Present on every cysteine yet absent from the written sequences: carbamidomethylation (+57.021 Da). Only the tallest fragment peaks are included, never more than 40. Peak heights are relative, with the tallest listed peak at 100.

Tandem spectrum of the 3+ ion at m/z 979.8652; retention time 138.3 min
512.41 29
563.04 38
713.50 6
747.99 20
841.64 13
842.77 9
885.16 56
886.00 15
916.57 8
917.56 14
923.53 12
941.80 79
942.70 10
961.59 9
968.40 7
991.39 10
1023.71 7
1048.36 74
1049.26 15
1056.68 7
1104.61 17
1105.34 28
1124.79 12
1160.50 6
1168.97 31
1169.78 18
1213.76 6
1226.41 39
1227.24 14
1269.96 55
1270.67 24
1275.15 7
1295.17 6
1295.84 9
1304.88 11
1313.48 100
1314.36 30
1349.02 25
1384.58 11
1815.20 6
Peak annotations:
* 713.50 = y7+
* 1023.71 = y10+ +PGR
* 512.41 = y10++
* 1124.79 = y11+ +T
* 563.04 = y11++
* 841.64 = y16++
* 885.16 = y17++ +S
* 941.80 = y18++ +I
* 991.39 = y19++ +V
* 1048.36 = y20++ +N
* 1168.97 = y22++ +QL
* 1226.41 = y23++ +D
* 1269.96 = y24++ +S
* 1313.48 = y25++ +S
* 1349.02 = y26++ +A
* 1384.58 = y27++ +A
* 923.53 = y27+++
* 1056.68 = b11+
Best hit: GLAASSDQLNVISCQGLVTPGRPGISLVK (confidence 0.99)
PTMs: only the fixed ones; Chemical formula: C126H217N37O41S; Error: -0.5 ppm; Explained intensity: 68%; Bonds covered: 14 of 28; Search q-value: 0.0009; Neutral mass: 2936.574 Da; Order not shown by the fragments: G1-L2, Q8-L9, C14-V18, P20-R22, P23-K29

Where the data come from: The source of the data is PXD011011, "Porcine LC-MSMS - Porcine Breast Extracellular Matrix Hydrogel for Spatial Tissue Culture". Sampled organism(s): Sus scrofa domesticus. Recorded for this sample: material: decellularized breast fatty tissue extracellular matrix. The proteins had been digested by trypsin. Instrument | LTQ Orbitrap Elite. Low-resolution MS/MS; allow 0.5 m/z on fragment masses.